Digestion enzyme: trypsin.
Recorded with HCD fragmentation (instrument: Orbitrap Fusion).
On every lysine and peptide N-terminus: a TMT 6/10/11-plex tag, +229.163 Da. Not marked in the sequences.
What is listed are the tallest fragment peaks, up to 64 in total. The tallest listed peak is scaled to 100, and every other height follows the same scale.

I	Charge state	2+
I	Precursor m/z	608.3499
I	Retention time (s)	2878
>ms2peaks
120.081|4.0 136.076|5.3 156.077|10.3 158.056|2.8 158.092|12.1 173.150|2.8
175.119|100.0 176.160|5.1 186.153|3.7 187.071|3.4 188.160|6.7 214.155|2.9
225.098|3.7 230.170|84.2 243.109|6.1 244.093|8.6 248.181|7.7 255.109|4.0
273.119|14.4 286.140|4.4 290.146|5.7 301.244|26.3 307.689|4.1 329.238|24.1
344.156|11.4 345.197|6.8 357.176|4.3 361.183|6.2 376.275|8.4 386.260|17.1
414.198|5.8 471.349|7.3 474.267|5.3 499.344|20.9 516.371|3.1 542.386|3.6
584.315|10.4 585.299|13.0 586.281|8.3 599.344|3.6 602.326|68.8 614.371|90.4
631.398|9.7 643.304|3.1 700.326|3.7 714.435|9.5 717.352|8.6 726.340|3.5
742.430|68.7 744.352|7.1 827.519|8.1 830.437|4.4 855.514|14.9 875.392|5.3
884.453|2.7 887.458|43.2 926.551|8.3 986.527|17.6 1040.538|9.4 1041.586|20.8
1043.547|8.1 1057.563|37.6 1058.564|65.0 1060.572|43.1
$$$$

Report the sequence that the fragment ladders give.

The precursor m/z of 608.3499 at charge 2+ translates to a neutral mass of 1214.685 Da.

Reading the y ions from the C-terminus, with water plus a proton (19.018) as the start:
y1 175.119: +156.101 = R
y2 290.146: +115.027 = D
y3 361.183: +71.037 = A
y4 474.267: +113.084 = L/I
y5 602.326: +128.059 = Q
y6 717.352: +115.026 = D
y7 830.437: +113.085 = L/I
y8 887.458: +57.021 = G
Remaining mass between the last y ion and MH+: 328.23 = V with the terminal +229.16

b series | from N-terminus | start H+ (1.007):
b1 329.238: +328.231 = V with the terminal +229.16
b2 386.260: +57.022 = G
b3 499.344: +113.084 = L/I
b4 614.371: +115.027 = D
b5 742.430: +128.059 = Q
b6 855.514: +113.084 = L/I
b7 926.551: +71.037 = A
b8 1041.586: +115.035 = D
Delta (MH+ - H2O - last b): 156.10 = R

The matched sequence, VGLDQIADR, has a theoretical mass of 1214.682 Da. The mass differences alone cannot distinguish L from I.

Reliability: near certain
Ion assignments: 158.092 [y1-NH3], 175.119 [y1], 187.071 [int AD], 230.170 [cleaved tag], 244.093 [int DQ], 273.119 [y2-NH3], 286.140 [int GLD], 290.146 [y2], 301.244 [a1], 329.238 [b1], 344.156 [y3-NH3], 357.176 [int LDQ], 361.183 [y3], 386.260 [b2], 414.198 [int GLDQ], 471.349 [a3], 474.267 [y4], 499.344 [b3], 584.315 [y5-H2O], 585.299 [y5-NH3], 599.344 [p-H2O(2+)], 602.326 [y5], 614.371 [b4], 700.326 [y6-NH3], 714.435 [a5], 717.352 [y6], 742.430 [b5], 827.519 [a6], 830.437 [y7], 855.514 [b6], 887.458 [y8], 926.551 [b7], 1041.586 [b8]